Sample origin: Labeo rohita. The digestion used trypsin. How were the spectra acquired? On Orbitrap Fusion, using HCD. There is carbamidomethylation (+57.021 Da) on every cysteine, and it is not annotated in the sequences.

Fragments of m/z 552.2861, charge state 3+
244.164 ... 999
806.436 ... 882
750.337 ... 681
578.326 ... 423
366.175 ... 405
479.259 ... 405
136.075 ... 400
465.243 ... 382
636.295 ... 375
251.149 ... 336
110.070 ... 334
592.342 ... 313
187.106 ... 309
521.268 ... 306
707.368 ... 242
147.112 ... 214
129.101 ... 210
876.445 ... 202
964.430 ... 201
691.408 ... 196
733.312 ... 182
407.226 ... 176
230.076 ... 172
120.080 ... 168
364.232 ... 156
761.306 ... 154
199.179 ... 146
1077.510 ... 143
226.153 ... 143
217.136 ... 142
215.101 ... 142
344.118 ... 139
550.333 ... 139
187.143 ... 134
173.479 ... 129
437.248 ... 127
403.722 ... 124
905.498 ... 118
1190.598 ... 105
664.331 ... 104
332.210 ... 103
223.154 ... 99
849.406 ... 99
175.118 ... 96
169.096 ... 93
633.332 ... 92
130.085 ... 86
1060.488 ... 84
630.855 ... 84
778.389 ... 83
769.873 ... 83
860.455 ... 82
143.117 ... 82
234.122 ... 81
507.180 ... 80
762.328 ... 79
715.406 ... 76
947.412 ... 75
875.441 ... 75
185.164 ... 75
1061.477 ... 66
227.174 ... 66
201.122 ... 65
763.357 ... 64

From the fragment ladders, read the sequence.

Precursor (3+) at m/z 552.2861: neutral mass 1653.836 Da.

From the C-terminus, the y series, with water plus one proton (19.018) as its origin:
y1 147.112: +128.094 = K
y2 244.164: +97.052 = P
y3 407.226: +163.062 = Y
y4 521.268: +114.042 = N
y5 636.295: +115.027 = D
y6 750.337: +114.042 = N
y7 849.406: +99.069 = V
y8 964.430: +115.024 = D
y9 1077.510: +113.080 = L/I
y10 1190.598: +113.088 = L/I
Final y -> MH+: 464.25 = an unread stretch

Reading the b ions from the N-terminus, with a proton (1.007) as the start:
b2 215.101: +214.094 = a gap that may be D + V (this step gives no order)
b4 465.243: +250.142 = a gap that may be H + L/I (this step gives no order)
b5 578.326: +113.083 = L/I
b6 691.408: +113.082 = L/I
b7 806.436: +115.028 = D
b8 905.498: +99.062 = V

Combined: <214.094><250.142>LLDVNDNYPK. These steps give only the mass of each gap. Each L may be isoleucine.

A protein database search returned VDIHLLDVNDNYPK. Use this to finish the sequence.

VD accounts for the 214.094 gap (calc. 214.095).
IH accounts for the 250.142 gap (calc. 250.143).
The peptide's calculated mass is 1653.836 Da.

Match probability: 0.99
Fragment ions:
  110.070 imm. H
  129.101 y1-H2O
  130.085 y1-NH3
  136.075 imm. Y
  147.112 y1
  187.106 a2
  199.179 internal LL-CO
  215.101 b2
  223.154 internal IH-CO
  226.153 y2-H2O
  227.174 internal LL
  230.076 internal ND
  244.164 y2
  251.149 internal IH
  344.118 internal NDN
  364.232 internal IHL
  366.175 internal DIH
  403.722 b7^2+
  407.226 y3
  437.248 a4
  465.243 b4
  479.259 internal DIHL
  507.180 internal NDNY
  521.268 y4
  550.333 a5
  578.326 b5
  636.295 y5
  664.331 y11^2+
  691.408 b6
  733.312 y6-NH3
  750.337 y6
  769.873 y13-NH3^2+
  778.389 y13^2+
  806.436 b7
  849.406 y7
  905.498 b8
  947.412 y8-NH3
  964.430 y8
  1060.488 y9-NH3
  1077.510 y9
  1190.598 y10